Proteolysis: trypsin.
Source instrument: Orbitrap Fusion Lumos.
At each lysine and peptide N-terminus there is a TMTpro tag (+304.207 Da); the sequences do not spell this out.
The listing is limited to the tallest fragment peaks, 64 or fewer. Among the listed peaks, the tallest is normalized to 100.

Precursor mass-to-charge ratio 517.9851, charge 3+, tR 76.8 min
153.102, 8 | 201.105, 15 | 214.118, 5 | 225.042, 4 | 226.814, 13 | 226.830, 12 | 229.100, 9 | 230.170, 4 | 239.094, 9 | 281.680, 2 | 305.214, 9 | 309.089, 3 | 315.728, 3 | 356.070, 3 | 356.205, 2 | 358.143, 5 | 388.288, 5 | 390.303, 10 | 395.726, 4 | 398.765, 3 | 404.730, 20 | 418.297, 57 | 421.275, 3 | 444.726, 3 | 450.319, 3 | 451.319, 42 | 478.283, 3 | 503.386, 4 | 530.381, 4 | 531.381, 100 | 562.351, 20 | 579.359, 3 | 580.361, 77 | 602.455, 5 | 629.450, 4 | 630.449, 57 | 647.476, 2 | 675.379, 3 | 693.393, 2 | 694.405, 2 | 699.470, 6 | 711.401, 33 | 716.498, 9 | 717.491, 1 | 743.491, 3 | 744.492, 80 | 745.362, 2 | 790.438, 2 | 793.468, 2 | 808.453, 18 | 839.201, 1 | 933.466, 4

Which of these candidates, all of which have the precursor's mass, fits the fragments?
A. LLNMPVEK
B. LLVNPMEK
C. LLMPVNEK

Select B (LLVNPMEK). How many b and y ions does each candidate match? 4 for A, 10 for B and 6 for C.

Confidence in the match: near certain, 99%
Fragment ions:
b(2): 531.381
b(4): 744.492
y(2): 580.361
b(3): 630.449
b(1): 418.297
y(1): 451.319
y(3): 711.401
y(2)-H2O: 562.351
y(4)++: 404.730
y(4): 808.453
internal PM-CO: 201.105
a(1): 390.303
a(4): 716.498
whole tag: 305.214
internal PM: 229.100
internal VN: 214.118
internal PME: 358.143
a(3): 602.455
a(2): 503.386
y(4)-H2O++: 395.726
y(3)++: 356.205
y(2)-H2O++: 281.680
y(3)-H2O: 693.393
y(4)-H2O: 790.438